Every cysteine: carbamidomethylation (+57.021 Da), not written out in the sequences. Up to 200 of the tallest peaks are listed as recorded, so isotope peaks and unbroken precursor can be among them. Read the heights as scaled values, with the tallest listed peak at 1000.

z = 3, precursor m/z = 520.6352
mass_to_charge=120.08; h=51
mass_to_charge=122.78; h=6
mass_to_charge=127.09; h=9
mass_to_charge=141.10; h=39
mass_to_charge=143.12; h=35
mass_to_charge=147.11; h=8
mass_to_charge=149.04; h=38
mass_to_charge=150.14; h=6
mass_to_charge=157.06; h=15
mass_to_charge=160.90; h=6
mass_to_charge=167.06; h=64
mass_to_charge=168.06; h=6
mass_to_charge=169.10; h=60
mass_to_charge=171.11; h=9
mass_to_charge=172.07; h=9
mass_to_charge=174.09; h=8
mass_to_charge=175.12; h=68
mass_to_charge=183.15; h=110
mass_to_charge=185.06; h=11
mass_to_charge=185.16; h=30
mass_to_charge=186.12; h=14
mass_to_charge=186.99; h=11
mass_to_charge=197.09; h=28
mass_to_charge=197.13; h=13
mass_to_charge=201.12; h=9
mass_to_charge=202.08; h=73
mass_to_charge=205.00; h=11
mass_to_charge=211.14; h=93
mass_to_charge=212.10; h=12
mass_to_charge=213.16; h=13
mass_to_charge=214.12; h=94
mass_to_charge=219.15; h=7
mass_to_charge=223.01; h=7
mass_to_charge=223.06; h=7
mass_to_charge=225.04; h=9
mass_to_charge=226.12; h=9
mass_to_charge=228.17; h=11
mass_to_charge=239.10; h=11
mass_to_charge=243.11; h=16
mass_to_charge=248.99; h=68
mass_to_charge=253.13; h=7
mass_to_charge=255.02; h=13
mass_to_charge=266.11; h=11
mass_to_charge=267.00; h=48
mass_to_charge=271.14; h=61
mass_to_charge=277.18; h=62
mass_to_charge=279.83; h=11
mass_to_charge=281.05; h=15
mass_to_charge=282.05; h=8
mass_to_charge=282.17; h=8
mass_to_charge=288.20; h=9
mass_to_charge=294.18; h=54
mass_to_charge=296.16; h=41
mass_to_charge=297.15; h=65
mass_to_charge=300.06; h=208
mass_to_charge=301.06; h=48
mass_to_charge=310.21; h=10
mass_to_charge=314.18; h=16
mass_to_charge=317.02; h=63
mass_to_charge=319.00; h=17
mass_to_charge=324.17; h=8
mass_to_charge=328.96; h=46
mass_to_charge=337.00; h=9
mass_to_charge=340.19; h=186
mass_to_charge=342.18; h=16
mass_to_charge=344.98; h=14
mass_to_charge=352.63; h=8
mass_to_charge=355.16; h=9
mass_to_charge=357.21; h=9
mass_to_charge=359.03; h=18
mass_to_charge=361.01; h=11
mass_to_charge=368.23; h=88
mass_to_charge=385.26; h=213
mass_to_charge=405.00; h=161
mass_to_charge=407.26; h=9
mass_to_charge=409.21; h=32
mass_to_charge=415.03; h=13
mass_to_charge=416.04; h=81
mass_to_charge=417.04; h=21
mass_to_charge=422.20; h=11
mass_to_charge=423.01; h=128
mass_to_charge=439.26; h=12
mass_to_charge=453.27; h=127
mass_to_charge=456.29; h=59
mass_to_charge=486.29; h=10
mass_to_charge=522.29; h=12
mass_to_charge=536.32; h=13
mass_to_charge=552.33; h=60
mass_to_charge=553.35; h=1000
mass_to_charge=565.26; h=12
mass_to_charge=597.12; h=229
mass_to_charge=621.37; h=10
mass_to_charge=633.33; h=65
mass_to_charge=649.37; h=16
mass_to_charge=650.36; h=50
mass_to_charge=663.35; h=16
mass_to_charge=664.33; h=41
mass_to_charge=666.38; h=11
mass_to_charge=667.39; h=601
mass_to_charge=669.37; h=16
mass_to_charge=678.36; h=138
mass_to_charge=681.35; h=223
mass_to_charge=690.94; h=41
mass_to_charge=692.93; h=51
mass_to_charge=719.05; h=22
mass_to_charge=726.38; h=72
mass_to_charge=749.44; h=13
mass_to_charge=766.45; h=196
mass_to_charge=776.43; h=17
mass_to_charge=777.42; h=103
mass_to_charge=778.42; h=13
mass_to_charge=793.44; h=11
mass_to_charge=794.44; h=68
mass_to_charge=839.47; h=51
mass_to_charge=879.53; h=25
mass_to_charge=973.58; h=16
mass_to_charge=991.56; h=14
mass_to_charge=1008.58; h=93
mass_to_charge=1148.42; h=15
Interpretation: VNGAPIELVNPAPLR
Conf.: near certain, 99%
Alternatives: none
Chemical formula: C70H118N20O20 | Theoretical neutral mass: 1558.8831 Da | Precursor mass error: +0.4 ppm | Share of listed intensity explained: 62%
Annotated peaks:
- int(AP-CO), 141.10
- int(AP), 169.10
- int(NG), 172.07
- y1, 175.12
- int(PI-CO), 183.15
- int(LV-CO), 185.16
- a2, 186.12
- b2-NH3, 197.09
- int(PI), 211.14
- int(NP), 212.10
- int(LV), 213.16
- b2, 214.12
- int(GAP), 226.12
- int(NGA), 243.11
- b3-H2O, 253.13
- b3, 271.14
- y5++, 277.18
- y2, 288.20
- a4, 314.18
- b4-H2O, 324.17
- int(PIE), 340.19
- b4, 342.18
- y3-NH3, 368.23
- y3, 385.26
- b5-NH3, 422.20
- y4-NH3, 439.26
- int(PIEL), 453.27
- y4, 456.29
- y5-NH3, 536.32
- y10-H2O++, 552.33
- y5, 553.35
- y6-NH3, 650.36
- b7-H2O, 663.35
- b7-NH3, 664.33
- int(PIELVN), 666.38
- y6, 667.39
- b7, 681.35
- y7-NH3, 749.44
- y7, 766.45
- b8-H2O, 776.43
- b8-NH3, 777.42
- b8, 794.44
- y8, 879.53
- y9-NH3, 991.56
- y9, 1008.58

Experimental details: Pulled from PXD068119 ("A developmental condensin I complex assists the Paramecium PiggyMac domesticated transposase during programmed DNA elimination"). Sample origin: Paramecium tetraurelia. Enzyme used for proteolysis: trypsin. The measurements were made on timsTOF Pro 2.